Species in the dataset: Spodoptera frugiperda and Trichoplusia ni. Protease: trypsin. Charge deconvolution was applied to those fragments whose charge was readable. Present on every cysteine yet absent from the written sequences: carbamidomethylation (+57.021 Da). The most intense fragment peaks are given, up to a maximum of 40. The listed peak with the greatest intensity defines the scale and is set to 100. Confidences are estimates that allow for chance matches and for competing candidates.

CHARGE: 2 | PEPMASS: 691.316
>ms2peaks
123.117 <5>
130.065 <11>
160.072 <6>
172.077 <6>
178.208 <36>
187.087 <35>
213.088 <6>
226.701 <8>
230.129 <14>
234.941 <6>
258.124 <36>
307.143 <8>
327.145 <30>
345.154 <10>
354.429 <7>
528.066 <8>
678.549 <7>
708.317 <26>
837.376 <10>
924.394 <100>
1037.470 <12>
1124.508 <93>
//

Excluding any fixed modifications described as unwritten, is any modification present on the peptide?
No, none to report.

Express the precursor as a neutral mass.
Subtract 1.00728 from the m/z and multiply the result by 2: 1380.617 Da.

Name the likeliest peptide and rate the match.
AWSISEGCALCK
Probability correct: 99%
Close rivals: none

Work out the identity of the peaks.
230.129,a2
258.124,b2
307.143,y2
327.145,b3-H2O
345.154,b3
708.317,y6
924.394,y8
1037.470,y9
1124.508,y10

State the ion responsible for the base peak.
Ion y8 is the peak at m/z 924.394: the last 8 residues (SEGCALCK), charge 1+.

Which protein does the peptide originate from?
procollagen-lysine 5-dioxygenase (LOC113495745, A0A7E5VQ53, Trichoplusia ni), residues 290 to 301.

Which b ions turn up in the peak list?
b2 and b3.